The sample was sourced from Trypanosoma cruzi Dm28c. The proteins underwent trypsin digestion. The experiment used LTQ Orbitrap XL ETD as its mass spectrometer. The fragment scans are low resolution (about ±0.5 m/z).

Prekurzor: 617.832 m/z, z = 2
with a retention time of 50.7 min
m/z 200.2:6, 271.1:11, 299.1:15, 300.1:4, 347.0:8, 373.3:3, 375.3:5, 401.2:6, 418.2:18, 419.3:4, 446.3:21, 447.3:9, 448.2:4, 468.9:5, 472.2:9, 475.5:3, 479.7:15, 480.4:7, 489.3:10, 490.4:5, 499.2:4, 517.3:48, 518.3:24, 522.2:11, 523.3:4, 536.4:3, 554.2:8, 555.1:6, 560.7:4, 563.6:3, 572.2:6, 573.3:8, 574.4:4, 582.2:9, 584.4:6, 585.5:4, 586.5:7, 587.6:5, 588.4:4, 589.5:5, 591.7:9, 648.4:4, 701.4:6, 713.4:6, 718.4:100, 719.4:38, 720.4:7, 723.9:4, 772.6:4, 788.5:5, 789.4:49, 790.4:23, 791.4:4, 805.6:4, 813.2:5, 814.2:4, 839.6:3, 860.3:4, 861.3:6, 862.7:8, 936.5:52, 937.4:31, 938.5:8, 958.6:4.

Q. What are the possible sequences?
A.
#1 AGAVFAPVFNNK, 99%

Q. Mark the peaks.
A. 718.4 y6 | 936.5 y8 | 789.4 y7 | 517.3 b6 | 719.4 y6 iso1 | 937.4 y8 iso1 | 790.4 y7 iso1 | 446.3 b5 | 418.2 a5 | 299.1 b4 | 522.2 y4 | 271.1 a4 | 489.3 a6 | 582.2 y11++ | 447.3 b5 iso1 | 713.4 b8 | 701.4 y6-NH3 | 200.2 b3 | 375.3 y3 | 523.3 y4 iso1 | 499.2 b6-H2O

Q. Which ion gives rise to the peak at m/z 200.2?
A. m/z 200.2 is identified as b3, representing the first 3 residues (AGA), charge 1+.